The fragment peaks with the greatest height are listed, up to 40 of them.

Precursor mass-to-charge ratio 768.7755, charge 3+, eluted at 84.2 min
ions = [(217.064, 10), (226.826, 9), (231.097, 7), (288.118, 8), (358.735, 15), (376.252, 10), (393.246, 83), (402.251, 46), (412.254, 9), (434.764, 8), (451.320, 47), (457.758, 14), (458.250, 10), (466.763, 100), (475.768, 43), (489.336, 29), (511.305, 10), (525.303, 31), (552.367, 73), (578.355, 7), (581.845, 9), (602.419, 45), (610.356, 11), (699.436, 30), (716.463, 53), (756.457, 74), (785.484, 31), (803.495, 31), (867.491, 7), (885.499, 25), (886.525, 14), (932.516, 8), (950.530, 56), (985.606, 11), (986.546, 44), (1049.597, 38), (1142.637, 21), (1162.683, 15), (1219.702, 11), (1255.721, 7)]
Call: (tmtpro)-ALLNSM(ox)VIGVTEGFTK(tmtpro) [99%]
Formula: C91[13C]14H176N20[15N]4O30S
Calculated monoisotopic mass: 2303.3056 Da
Precursor error: -0.4 ppm
Intensity explained: 63%
Bond coverage: 15 of 15
Precursor neutral mass: 2303.305 Da
Fragment assignments: 231.097: internal TE, 288.118: internal TEG, 376.252: b1, 451.320: y1, 489.336: b2, 552.367: y2, 602.419: b3, 699.436: y3, 716.463: b4, 756.457: y4, 785.484: b5-H2O, 803.495: b5, 867.491: y5-H2O, 885.499: y5, 886.525: b6-CH4SO, 932.516: b6-H2O, 950.530: b6, 985.606: b7-CH4SO, 986.546: y6, 1049.597: b7, 1142.637: y8, 1162.683: b8, 1219.702: b9, 1255.721: y9

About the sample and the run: For digestion, trypsin was used. Data acquired on Orbitrap Fusion Lumos.